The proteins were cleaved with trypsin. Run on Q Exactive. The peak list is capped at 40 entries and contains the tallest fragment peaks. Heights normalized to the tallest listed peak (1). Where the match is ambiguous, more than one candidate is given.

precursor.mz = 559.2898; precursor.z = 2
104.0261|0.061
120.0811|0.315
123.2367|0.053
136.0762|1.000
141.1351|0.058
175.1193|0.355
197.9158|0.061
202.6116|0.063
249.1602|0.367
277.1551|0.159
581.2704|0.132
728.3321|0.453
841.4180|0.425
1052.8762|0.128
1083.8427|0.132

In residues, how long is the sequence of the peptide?
8 residues in total.

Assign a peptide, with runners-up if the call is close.
LYLFYQDR - secure

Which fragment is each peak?
175.12 [y1], 581.27 [y4], 728.33 [y5], 841.42 [y6], 277.16 [b2], 249.16 [a2], 120.08 [imm. F], 136.08 [imm. Y]

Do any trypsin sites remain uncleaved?
None present.

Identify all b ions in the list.
b2.

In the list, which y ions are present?
y1, y4, y5 and y6.